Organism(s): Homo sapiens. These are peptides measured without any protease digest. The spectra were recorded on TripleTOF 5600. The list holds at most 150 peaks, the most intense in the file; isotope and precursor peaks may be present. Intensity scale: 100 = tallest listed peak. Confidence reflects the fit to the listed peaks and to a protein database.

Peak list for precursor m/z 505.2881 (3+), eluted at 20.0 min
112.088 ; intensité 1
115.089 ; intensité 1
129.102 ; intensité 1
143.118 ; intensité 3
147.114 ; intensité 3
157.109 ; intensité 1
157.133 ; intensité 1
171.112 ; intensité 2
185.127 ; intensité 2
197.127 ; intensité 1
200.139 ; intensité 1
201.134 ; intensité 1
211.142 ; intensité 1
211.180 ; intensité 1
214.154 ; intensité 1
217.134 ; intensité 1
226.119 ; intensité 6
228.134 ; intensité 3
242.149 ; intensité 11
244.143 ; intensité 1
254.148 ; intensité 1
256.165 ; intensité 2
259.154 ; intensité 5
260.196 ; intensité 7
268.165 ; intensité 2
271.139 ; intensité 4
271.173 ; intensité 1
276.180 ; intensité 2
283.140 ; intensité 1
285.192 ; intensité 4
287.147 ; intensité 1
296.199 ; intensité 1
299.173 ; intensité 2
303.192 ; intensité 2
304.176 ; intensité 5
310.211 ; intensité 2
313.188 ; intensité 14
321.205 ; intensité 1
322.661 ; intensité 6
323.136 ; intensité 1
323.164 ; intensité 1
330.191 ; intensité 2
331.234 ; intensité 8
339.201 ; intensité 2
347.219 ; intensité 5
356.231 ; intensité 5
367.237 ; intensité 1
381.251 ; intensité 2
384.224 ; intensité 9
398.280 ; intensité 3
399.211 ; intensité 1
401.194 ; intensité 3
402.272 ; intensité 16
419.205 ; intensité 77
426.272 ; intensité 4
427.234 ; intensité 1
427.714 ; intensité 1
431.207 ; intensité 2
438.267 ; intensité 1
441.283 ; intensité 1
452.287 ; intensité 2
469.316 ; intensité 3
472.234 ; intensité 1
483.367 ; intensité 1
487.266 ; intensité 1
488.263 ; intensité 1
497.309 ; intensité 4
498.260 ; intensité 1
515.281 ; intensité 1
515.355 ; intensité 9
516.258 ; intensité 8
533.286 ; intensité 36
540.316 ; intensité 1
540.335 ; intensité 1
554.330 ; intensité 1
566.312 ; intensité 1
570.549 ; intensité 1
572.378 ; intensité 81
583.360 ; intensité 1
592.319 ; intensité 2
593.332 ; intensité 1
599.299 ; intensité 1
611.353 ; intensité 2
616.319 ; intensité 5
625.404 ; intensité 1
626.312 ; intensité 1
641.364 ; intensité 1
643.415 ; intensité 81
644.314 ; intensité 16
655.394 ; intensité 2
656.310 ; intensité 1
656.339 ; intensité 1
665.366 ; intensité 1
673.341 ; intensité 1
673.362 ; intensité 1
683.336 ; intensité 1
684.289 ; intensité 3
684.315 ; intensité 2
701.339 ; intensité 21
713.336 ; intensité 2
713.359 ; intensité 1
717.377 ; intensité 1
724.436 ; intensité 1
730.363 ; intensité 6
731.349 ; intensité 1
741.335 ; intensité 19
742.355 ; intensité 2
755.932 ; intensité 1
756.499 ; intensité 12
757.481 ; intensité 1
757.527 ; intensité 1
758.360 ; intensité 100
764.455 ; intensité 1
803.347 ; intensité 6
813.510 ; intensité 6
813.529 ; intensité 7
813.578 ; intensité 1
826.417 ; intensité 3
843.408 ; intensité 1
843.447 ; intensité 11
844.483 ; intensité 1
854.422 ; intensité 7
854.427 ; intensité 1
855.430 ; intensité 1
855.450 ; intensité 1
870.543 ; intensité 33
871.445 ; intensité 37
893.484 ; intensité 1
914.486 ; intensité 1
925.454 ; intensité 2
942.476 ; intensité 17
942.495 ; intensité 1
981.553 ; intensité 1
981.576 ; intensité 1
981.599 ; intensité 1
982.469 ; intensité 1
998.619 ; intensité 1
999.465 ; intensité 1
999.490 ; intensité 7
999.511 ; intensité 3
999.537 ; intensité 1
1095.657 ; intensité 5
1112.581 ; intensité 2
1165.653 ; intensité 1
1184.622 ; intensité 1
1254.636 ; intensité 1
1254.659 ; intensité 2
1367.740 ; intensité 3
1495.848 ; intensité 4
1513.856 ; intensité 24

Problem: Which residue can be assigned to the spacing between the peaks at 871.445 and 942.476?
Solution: A difference of 71.031 is observed; it matches alanine (A), residue mass 71.037.

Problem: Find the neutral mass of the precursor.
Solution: 1512.842 Da, calculated as (m/z − 1.00728) × 3.

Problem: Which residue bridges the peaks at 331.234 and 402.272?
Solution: Gap 71.038: alanine (A), residue mass 71.037.

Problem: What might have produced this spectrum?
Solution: RFDPQGGLAGIAAIK
Chance of being right: 99%

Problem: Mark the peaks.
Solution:
b7	758.36
y7	643.42
y6	572.38
b3	419.21
b8	871.45
y10	870.54
p	1513.86
b6	701.34
b7-NH3	741.34
b9	942.48
y4	402.27
b5	644.31
AGIA internal	313.19
y8	756.50
GLA internal	242.15
a8	843.45
y5	515.36
y3	331.23
b4	516.26
b8-NH3	854.42
y2	260.20
a7	730.36
PQ internal	226.12
b5++	322.66
y9	813.51
y12	1095.66
a5	616.32
b2	304.18
b14	1367.74
y1	147.11
b3-H2O	401.19
GL-CO internal	143.12
b10	999.51
GGL internal	228.13
b11	1112.58
GGLA internal	299.17
IAA internal	256.17
GL internal	171.11
b9-NH3	925.45
b13	1254.66
b12++	592.32
a2	276.18
b6-NH3	684.32
LA internal	185.13
b5++ 13C	323.16
LA-CO internal	157.13
PQG internal	283.14
b10-NH3	982.47
b8-NH3++	427.71
y1-H2O	129.10
a6	673.34
a4	488.26
imm(R-NH3)	112.09
b2-NH3	287.15
b6-H2O	683.34
b5-H2O	626.31
y11-NH3	981.58
b8-NH3 13C	855.43
a9	914.49

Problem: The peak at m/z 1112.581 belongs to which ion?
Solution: The ion observed at m/z 1112.581 is b11. It represents the first 11 residues (RFDPQGGLAGI), charge 1+.